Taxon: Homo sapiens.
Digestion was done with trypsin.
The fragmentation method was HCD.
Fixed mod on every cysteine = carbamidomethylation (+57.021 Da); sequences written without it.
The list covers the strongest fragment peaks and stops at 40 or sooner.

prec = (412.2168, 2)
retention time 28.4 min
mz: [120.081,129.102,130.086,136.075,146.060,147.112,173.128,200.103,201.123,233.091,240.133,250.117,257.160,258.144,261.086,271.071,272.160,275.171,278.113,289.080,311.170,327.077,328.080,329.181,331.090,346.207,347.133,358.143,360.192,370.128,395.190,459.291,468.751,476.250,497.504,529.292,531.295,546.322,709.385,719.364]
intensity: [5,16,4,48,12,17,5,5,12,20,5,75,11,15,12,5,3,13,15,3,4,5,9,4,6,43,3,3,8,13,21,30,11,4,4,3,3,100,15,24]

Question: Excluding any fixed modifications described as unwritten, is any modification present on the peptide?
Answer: No reportable modification.

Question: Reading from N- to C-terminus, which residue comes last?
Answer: Lysine, K.

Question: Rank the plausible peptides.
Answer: NYSIAQK [0.99]

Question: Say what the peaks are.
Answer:
y(1)-18: 129.10
y(1)-17: 130.09
imm(Y): 136.08
y(1): 147.11
int SI-28: 173.13
int AQ: 200.10
int SI: 201.12
a(2): 250.12
y(2)-18: 257.16
y(2)-17: 258.14
b(2)-17: 261.09
int SIA: 272.16
y(2): 275.17
b(2): 278.11
y(3)-17: 329.18
y(3): 346.21
b(3)-18: 347.13
y(4): 459.29
y(5)-17: 529.29
y(5): 546.32
y(6): 709.39

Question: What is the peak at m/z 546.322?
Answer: m/z 546.322 represents y(5), namely the last 5 residues (SIAQK), charge 1+.

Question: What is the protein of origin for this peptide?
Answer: Transformation/transcription domain-associated protein (TRRAP, Q9Y4A5), residues 1743 to 1749.